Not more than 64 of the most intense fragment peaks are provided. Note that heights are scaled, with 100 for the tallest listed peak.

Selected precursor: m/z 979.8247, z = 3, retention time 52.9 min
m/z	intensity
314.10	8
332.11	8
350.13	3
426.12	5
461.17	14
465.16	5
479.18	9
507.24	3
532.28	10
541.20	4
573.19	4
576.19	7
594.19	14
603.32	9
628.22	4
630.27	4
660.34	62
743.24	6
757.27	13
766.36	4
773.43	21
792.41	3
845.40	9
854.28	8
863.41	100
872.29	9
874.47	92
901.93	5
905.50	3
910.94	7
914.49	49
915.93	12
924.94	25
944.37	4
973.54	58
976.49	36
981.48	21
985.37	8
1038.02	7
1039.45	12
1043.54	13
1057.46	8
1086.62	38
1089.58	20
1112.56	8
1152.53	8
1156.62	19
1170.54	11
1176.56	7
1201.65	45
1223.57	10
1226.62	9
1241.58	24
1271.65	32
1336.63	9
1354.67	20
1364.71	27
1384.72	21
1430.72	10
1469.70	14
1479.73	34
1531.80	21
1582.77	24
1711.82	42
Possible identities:
- ELSETC[Carbamidomethyl]HSILALLDEHLIPTASSGESK (0.90)
Modified residues: carbamidomethylation on C6; Theoretical neutral mass: 2936.4437 Da; Mass error: +2.9 ppm; Matched intensity: 34%; Backbone bonds with an ion: 12 of 26; Observed mass: 2936.452 Da; Order not fixed by the main ion series: E1-S8, L13-D14, T20-S22, S23-K27
Explained peaks: 507.24 [y5] | 766.36 [y8] | 845.40 [y9-H2O] | 863.41 [y9] | 915.93 [b16-H2O++] | 924.94 [b16++] | 944.37 [b8] | 976.49 [y10] | 981.48 [b17++] | 1038.02 [b18++] | 1039.45 [b9-H2O] | 1057.46 [b9] | 1089.58 [y11] | 1152.53 [b10-H2O] | 1170.54 [b10] | 1223.57 [b11-H2O] | 1241.58 [b11] | 1354.67 [b12] | 1582.77 [b14] | 1711.82 [b15]

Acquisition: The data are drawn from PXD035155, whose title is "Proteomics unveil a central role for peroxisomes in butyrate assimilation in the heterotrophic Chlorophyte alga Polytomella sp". This one is from Polytomella sp. SAG 198.80. Experimental condition: strain: SAG 198.80; material: cells; medium: HAP medium with acetate (1 gC/L); time: exponential growth phase. Protein digestion was performed with trypsin. The mass spectrometer used for acquisition was Q Exactive HF.